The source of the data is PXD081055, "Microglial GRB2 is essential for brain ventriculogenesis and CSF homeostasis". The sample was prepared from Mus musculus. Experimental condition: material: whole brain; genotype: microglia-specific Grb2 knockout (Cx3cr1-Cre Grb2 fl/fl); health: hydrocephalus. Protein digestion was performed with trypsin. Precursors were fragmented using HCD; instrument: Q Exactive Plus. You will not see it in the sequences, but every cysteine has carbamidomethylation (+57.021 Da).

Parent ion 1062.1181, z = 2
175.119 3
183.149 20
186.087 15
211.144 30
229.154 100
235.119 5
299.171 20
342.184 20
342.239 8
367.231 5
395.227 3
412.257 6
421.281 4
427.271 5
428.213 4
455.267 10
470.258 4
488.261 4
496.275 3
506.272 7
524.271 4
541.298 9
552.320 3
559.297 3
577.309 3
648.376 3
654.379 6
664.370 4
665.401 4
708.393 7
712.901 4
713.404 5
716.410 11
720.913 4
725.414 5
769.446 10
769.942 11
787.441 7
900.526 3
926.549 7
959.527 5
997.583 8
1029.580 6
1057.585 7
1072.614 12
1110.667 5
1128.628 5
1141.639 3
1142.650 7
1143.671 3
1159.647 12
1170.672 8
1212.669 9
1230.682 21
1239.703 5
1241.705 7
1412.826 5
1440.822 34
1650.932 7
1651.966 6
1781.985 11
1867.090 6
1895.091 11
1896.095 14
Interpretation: ANLLEIAPHLSAPLPIMLPL
Reliability: 99%
Elemental formula: C100H167N23O25S; Monoisotopic mass: 2122.2224 Da; Precursor error: -0.4 ppm; Bonds covered: 15 of 19; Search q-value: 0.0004; Protein: Glycerol-3-phosphate dehydrogenase, mitochondrial (Gpd2, Q64521); Location: 145-164; Observed mass: 2122.222 Da; Termini: one end was not made by the enzyme
Explained peaks:
* 229.15 = y2
* 1440.82 = b14
* 211.14 = y2-18
* 1230.68 = b12
* 299.17 = b3
* 342.18 = internal-PIM
* 186.09 = b2
* 1896.10 = b18 iso1
* 1159.65 = b11
* 1072.61 = b10
* 1781.99 = b17
* 769.94 = b15^2+ iso1
* 1895.09 = b18
* 769.45 = b15^2+
* 455.27 = y4-18
* 541.30 = b5
* 1212.67 = b12-18
* 342.24 = y3
* 506.27 = internal-PHLSA
* 708.39 = b7-17
* 654.38 = b6
* 412.26 = b4
* 1867.09 = a18
* 1412.83 = a14
* 959.53 = b9
* 235.12 = internal-PH
* 725.41 = b7
* 524.27 = b5-17
* 421.28 = internal-PLPI
* 665.40 = internal-PLPIML
* 664.37 = b13^2+
* 720.91 = b14^2+
* 470.26 = internal-NLLE
* 395.23 = b4-17
* 1141.64 = b11-18
* 552.32 = internal-PLPIM